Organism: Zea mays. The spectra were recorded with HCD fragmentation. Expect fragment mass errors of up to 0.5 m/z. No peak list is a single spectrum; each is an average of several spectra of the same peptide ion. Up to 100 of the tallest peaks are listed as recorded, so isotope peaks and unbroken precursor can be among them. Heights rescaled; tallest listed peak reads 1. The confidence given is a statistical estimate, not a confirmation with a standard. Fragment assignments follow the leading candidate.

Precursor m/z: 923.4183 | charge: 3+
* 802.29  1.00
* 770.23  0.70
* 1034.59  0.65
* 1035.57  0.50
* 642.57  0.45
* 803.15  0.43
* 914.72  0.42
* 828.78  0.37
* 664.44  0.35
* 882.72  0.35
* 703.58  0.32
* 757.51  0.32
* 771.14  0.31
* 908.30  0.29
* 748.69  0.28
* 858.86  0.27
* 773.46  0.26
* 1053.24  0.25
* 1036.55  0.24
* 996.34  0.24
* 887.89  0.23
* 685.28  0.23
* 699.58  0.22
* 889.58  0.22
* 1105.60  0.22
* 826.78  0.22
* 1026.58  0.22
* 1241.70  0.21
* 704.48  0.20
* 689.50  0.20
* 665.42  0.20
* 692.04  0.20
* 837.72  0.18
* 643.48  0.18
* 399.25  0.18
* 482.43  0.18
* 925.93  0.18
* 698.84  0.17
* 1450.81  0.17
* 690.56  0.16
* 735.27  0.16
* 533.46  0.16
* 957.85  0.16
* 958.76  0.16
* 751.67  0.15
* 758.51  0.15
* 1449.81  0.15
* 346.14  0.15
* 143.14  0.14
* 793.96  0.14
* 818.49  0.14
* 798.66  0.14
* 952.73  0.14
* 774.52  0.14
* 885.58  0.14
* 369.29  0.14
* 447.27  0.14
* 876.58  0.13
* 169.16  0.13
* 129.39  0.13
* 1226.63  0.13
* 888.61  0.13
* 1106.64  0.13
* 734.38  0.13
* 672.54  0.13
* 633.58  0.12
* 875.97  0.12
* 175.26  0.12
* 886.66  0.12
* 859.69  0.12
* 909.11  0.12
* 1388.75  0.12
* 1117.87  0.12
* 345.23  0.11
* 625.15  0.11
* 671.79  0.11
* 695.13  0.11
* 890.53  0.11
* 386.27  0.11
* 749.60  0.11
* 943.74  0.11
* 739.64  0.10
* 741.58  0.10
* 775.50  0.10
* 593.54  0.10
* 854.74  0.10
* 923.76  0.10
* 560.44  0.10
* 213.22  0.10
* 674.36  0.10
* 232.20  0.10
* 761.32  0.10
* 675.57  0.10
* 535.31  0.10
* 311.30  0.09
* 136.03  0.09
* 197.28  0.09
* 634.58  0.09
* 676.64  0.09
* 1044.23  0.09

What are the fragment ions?
y1 +R (175.26), y2 +G (232.20), y3 +L (345.23), y5 +MG (533.46), y7 +GI (703.58), y8 +D (818.49), y9 +A (889.58), y10 +H (1026.58), y12 +SQ (1241.70), y13 +F (1388.75), y13^2 (695.13), y14^2 +L (751.67), y16^2 +GD (837.72), y18^2 +ET (952.73), y19^2 +S (996.34), y21^2 +EN (1117.87), b5 (535.31), b6 +E (664.44), a2 (143.14), y20^2 or b20-18^2 (1053.24), b6+i (665.42), y9+i (890.53)

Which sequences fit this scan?
AVFGC(+57.02)ENSETGDLFSQHADGIMGLGR
Confidence: 99%
Alternative assignments: none found